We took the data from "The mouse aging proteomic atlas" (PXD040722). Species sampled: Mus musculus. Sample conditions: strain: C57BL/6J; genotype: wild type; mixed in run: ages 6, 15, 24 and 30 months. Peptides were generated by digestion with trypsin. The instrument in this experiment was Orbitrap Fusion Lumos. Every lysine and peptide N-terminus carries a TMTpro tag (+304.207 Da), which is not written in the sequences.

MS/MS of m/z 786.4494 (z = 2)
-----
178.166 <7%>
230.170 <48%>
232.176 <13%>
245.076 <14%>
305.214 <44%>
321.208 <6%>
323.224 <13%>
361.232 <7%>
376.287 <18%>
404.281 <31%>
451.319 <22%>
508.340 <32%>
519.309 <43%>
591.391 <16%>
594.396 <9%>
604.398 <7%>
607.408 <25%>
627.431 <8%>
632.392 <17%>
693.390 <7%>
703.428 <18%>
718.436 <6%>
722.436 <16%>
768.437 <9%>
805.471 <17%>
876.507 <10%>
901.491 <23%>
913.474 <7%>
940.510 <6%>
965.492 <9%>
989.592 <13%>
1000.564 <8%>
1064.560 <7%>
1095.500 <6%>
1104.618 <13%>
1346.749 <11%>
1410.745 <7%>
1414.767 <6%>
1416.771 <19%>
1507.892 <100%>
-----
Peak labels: 451.32 y1 +K | 508.34 y2 +G | 607.41 y3 +V | 722.44 y4 +D | 940.51 y6 +AM[Oxidation] | 404.28 b1 +V | 519.31 b2 +N[Deamidated] | 632.39 b3 +L | 703.43 b4 +A | 965.49 b6 +M[Oxidation]D | 1064.56 b7 +V | 805.47 y5-64 | 876.51 y6-64 | 989.59 y7-64 | 1104.62 y8-64 | 901.49 b6-64 | 1000.56 b7-64 | 376.29 a1 | 604.40 a3 | 305.21 whole tag
Call: VN[Deamidated]LAM[Oxidation]DVGK
Confidence: 0.99
Mods: deamidation on N2 and oxidation on M5; Elemental formula: C56[13C]14H120N12[15N]4O21S; Error: -2.8 ppm; Cleavages seen: 8 of 8; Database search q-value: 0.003